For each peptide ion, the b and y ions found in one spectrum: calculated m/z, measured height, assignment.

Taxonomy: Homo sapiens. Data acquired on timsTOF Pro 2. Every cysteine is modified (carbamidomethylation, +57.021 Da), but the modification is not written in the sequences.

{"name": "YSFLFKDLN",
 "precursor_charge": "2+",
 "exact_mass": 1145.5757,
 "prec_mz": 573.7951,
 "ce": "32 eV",
 "ions": [[251.10, 19, "b2"], [361.17, 27, "y3"], [398.17, 21, "b3"], [489.27, 22, "y4"], [511.26, 14, "b4"], [636.34, 100, "y5"], [658.32, 21, "b5"], [749.42, 51, "y6"], [786.42, 18, "b6"], [896.49, 48, "y7"], [901.45, 21, "b7"], [983.52, 30, "y8"], [1014.53, 17, "b8"]]}

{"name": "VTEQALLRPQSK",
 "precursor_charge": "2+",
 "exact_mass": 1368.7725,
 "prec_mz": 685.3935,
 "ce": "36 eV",
 "ions": [[234.14, 72, "y2"], [330.17, 57, "b3"], [458.22, 69, "b4"], [459.26, 78, "y4"], [529.26, 89, "b5"], [615.36, 100, "y5"], [642.35, 94, "b6"], [728.44, 88, "y6"], [755.43, 89, "b7"], [841.53, 61, "y7"], [911.53, 69, "b8"], [912.56, 85, "y8"], [1040.62, 95, "y9"], [1169.66, 43, "y10"], [1223.67, 35, "b11"], [1270.71, 63, "y11"]]}

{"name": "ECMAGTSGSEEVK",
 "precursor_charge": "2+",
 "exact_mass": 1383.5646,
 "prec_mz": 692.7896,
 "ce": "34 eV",
 "ions": [[290.08, 59, "b2"], [421.12, 100, "b3"], [492.16, 74, "b4"], [591.30, 80, "y5"], [648.32, 82, "y6"], [735.35, 69, "y7"], [836.40, 69, "y8"], [893.42, 60, "y9"], [964.46, 47, "y10"], [1095.50, 48, "y11"], [1255.53, 40, "y12"]]}

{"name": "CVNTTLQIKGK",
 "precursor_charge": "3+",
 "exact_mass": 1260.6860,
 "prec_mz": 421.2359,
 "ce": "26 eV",
 "ions": [[204.13, 74, "y2"], [260.11, 46, "b2"], [332.23, 34, "y3"], [343.73, 52, "y6^2+"], [374.15, 40, "b3"], [394.26, 65, "y7^2+"], [444.78, 39, "y8^2+"], [445.31, 60, "y4"], [475.20, 54, "b4"], [501.80, 46, "y9^2+"], [551.33, 50, "y10^2+"], [558.30, 35, "b10^2+"], [573.37, 100, "y5"], [576.24, 39, "b5"], [686.46, 62, "y6"], [787.50, 91, "y7"], [888.55, 47, "y8"], [930.47, 20, "b8"], [1002.59, 26, "y9"]]}

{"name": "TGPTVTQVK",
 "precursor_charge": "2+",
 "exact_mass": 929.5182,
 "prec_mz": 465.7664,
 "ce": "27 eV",
 "ions": [[246.18, 32, "y2"], [256.13, 3, "b3"], [374.24, 20, "y3"], [475.29, 27, "y4"], [574.36, 46, "y5"], [675.40, 100, "y6"], [772.46, 18, "y7"], [784.42, 21, "b8"], [829.48, 9, "y8"]]}

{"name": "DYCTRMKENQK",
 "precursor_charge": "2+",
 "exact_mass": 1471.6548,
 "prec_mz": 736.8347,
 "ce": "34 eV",
 "ions": [[389.21, 81, "y3"], [518.26, 97, "y4"], [696.28, 93, "b5"], [1084.46, 100, "b8"], [1198.50, 38, "b9"]]}

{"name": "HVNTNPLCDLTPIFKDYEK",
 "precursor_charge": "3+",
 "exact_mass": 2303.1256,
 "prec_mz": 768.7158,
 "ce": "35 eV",
 "ions": [[237.13, 58, "b2"], [332.16, 59, "b6^2+"], [351.18, 23, "b3"], [388.71, 58, "b7^2+"], [439.22, 15, "y3"], [468.72, 56, "b8^2+"], [520.28, 60, "y8^2+"], [526.23, 45, "b9^2+"], [554.25, 31, "y4"], [566.27, 100, "b5"], [570.80, 22, "y9^2+"], [582.78, 65, "b10^2+"], [627.34, 50, "y10^2+"], [633.30, 70, "b11^2+"], [682.34, 36, "y5"], [684.86, 48, "y11^2+"], [764.87, 38, "y12^2+"], [776.40, 55, "b7"], [829.41, 27, "y6"], [869.94, 54, "y14^2+"], [933.46, 52, "b16^2+"], [936.44, 42, "b8"], [942.49, 25, "y7"], [1034.51, 33, "y17^2+"], [1039.55, 71, "y8"], [1051.46, 54, "b9"], [1079.52, 38, "b18^2+"], [1084.04, 40, "y18^2+"], [1140.59, 38, "y9"], [1164.55, 26, "b10"], [1253.68, 21, "y10"], [1265.59, 25, "b11"], [1368.70, 40, "y11"], [1475.73, 16, "b13"], [1528.74, 25, "y12"]]}

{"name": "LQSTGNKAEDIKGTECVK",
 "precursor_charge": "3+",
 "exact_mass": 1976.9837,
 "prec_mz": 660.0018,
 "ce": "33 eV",
 "ions": [[411.21, 60, "y7^2+"], [467.75, 46, "y8^2+"], [625.31, 73, "y11^2+"], [693.32, 12, "y6"], [729.39, 39, "b7"], [786.90, 57, "b15^2+"], [825.41, 53, "y15^2+"], [868.93, 100, "y16^2+"], [916.45, 57, "b17^2+"], [1044.50, 52, "b10"], [1157.58, 30, "b11"]]}